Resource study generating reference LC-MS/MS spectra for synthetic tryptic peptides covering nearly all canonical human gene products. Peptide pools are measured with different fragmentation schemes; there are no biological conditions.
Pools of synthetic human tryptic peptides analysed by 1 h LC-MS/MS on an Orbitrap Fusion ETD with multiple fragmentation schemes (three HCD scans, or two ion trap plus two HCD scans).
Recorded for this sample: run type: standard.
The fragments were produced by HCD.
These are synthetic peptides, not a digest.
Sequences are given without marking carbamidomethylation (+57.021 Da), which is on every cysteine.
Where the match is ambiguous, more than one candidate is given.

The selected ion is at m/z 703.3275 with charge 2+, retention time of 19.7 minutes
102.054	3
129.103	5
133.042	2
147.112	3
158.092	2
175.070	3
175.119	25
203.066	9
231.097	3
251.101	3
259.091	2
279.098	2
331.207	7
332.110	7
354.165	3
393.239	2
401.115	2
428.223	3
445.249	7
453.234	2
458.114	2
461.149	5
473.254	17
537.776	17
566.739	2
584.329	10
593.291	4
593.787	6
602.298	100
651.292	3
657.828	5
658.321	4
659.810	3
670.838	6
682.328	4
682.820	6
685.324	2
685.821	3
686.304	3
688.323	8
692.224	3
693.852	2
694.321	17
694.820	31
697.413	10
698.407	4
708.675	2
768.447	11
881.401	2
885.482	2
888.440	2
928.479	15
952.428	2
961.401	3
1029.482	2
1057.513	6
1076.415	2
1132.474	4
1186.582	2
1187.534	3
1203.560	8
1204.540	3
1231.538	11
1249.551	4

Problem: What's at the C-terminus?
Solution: Arginine, symbol R.

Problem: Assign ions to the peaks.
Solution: y1 +R = 175.119, y3 +GV = 331.207, y4 +N = 445.249, y7²⁺ +ALR = 393.239, y8²⁺ +C = 473.254, y9²⁺ +E = 537.776, y10²⁺ +E = 602.298, y11²⁺ +D = 659.810, b2 +SD = 203.066, b3 +E = 332.110, b4 +E = 461.149, b6 +CA = 692.224, b8 +LR = 961.401, b10 +NG = 1132.474, b10²⁺ = 566.739, b11 +V = 1231.538, y1-NH3 = 158.092, y4-NH3 = 428.223, y5-NH3 = 584.329, y6-NH3 = 697.413, y7-NH3 = 768.447, y8-NH3 = 928.479, y9-NH3 = 1057.513, y10-H2O²⁺ = 593.291, y10-NH3²⁺ = 593.787, y11-NH3²⁺ = 651.292, a2 = 175.070, precursor-H2O²⁺ = 694.321, precursor-NH3²⁺ = 694.820, int. EE-CO = 231.097, int. EE = 259.091, imm. E = 102.054, imm. C(cam) = 133.042

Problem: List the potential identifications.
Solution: SDEECALRNGVR
Confidence: 0.99

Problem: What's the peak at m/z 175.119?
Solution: The peak at m/z 175.119 is the ion y1, which here means the last residue (R), charge 1+.

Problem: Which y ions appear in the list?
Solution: y1, y3, y4, y7, y8, y9, y10 and y11.

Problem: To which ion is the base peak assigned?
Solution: The ion at m/z 602.298 is y10²⁺, corresponding to the last 10 residues (EECALRNGVR), charge 2+.

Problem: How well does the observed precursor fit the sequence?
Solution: A theoretical m/z of 703.3281 puts the error at -0.8 ppm.